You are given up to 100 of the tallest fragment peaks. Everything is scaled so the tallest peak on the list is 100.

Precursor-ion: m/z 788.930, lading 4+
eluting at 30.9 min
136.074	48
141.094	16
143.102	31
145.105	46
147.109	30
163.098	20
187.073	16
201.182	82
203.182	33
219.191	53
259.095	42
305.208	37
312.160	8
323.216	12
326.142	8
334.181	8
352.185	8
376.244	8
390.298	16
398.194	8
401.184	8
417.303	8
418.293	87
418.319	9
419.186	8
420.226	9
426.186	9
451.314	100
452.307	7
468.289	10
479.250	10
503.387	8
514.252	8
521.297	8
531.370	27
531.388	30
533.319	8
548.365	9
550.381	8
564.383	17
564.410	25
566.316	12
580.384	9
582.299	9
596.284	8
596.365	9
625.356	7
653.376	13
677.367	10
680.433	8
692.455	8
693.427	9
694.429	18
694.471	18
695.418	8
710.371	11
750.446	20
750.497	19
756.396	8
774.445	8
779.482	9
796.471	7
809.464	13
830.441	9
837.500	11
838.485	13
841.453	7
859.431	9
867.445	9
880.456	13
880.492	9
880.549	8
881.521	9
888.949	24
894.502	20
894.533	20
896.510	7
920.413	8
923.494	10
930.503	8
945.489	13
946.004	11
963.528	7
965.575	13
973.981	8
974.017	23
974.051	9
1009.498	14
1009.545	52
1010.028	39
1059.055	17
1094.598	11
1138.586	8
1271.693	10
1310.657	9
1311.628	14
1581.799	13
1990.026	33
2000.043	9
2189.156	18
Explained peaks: 451.31 = y1 +K[+304.2054], 564.41 = y2 +L, 837.50 = y5 +SGE, 894.53 = y6 +G, 965.58 = y7 +A, 653.38 = y17^3+, 418.29 = b1 +[+304.2054]-L, 531.39 = b2 +L, 880.49 = b5 +YGE, 1009.55 = b6 +E, 1138.59 = b7 +E, 1310.66 = b9 +GD, 888.95 = b13^2+, 945.49 = b14^2+ +I, 974.02 = b15^2+ +G, 1059.06 = b17^2+ +AV, 1094.60 = b18^2+ +A, 880.46 = b13-17^2+, 2000.04 = b16-18, 390.30 = a1, 503.39 = a2, 136.07 = imm. Y
Interpretation: [+304.2054]-LLYGEEEGDNRPVIGAVAAGSGELK[+304.2054] (99%)
Chemical formula: C124[13C]14H226N36[15N]2O45
Explained intensity: 33%
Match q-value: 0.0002

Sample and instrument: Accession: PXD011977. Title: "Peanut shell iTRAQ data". The biological material was derived from Arachis hypogaea. Conditions of this sample: run type: fraction series; material: shell; extract: high-pH reversed-phase peptide fraction; itraq channels: mixed treatment conditions. enzyme=trypsin. For these measurements the instrument was TripleTOF 5600.